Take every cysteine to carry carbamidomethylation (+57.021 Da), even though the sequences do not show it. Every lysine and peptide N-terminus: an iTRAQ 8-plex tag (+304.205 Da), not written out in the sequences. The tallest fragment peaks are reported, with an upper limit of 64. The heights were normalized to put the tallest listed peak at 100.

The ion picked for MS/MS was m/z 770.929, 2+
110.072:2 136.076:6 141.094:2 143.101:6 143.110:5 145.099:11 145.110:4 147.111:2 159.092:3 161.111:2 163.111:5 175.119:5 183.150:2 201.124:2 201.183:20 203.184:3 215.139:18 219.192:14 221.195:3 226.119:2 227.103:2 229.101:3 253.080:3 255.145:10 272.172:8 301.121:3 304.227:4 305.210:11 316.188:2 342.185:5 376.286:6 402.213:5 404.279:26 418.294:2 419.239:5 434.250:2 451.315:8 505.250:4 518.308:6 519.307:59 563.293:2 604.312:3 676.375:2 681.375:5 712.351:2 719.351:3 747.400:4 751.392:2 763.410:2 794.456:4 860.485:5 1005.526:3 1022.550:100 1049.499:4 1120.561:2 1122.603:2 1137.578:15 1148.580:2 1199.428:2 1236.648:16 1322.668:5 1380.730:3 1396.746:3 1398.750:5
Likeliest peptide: VDPMIYVFPR - 0.99
Modified residues: only the fixed ones
Chemical formula: C66[13C]7H113N16[15N]O17S
Theoretical neutral mass: 1539.8426 Da
Bond coverage: 8 of 9
Organism: Penaeus vannamei
Observed mass: 1539.843 Da
Order not shown by the fragments: P3-M4
Marked peaks:
y1 175.119
y2 272.172
y3 419.239
y4 518.308
y5 681.375
y6 794.456
y8 1022.550
y9 1137.578
b1 404.279
b2 519.307
b4 747.400
b5 860.485
y2-NH3 255.145
y3-NH3 402.213
a1 376.286
internal PM 229.101
internal PMI 342.185
internal PMIY 505.250
internal PMIYV 604.312
Imm-Y 136.076
tag ion 305.210

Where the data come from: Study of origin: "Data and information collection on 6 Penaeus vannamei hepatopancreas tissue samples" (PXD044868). The sample material stems from Penaeus vannamei. Recorded for this sample: material: hepatopancreas; treatment: white spot syndrome virus infection; time: 12 h post infection. The protease here was trypsin. Instrument of acquisition: Q Exactive HF.